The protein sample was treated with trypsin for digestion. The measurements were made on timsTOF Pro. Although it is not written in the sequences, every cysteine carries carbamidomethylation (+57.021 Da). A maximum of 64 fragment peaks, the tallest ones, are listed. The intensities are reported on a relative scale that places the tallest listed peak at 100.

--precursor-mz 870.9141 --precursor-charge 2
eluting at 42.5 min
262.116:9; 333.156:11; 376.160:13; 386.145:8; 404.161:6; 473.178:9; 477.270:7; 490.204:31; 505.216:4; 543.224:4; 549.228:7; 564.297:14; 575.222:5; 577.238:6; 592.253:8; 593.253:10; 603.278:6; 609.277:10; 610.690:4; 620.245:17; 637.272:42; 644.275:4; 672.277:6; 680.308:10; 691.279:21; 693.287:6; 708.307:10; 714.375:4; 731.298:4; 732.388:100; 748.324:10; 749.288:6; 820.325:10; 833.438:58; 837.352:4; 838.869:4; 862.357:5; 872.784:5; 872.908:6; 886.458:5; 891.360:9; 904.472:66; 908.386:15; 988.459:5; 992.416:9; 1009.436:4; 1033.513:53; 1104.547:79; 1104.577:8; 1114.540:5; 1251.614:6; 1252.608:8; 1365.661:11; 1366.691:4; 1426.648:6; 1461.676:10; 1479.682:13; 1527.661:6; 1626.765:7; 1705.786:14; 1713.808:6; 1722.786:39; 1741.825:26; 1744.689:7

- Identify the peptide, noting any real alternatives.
  NFNNFAEATPASTASAK (secure, 99%)

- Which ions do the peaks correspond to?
  262.116 -> b2 | 333.156 -> int(NFA) | 376.160 -> b3 | 473.178 -> b4-NH3 | 477.270 -> y5 | 490.204 -> b4 | 564.297 -> y6 | 609.277 -> a5 | 620.245 -> b5-NH3 | 637.272 -> b5 | 691.279 -> b6-NH3 | 708.307 -> b6 | 714.375 -> y8-H2O | 732.388 -> y8 | 820.325 -> b7-NH3 | 833.438 -> y9 | 837.352 -> b7 | 886.458 -> y10-H2O | 891.360 -> b8-NH3 | 904.472 -> y10 | 908.386 -> b8 | 992.416 -> b9-NH3 | 1009.436 -> b9 | 1033.513 -> y11 | 1104.547 -> y12 | 1251.614 -> y13 | 1252.608 -> y13 M+1 | 1365.661 -> y14 | 1461.676 -> y15-H2O | 1626.765 -> y16

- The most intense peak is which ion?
  m/z 732.388 corresponds to y8, i.e. the last 8 residues (PASTASAK), charge 1+.

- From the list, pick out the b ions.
  b2, b3, b4, b5, b6, b7, b8 and b9.

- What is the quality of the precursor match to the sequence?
  Since the calculated m/z is 870.9130, the error works out to +1.2 ppm.

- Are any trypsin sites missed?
  The peptide contains none.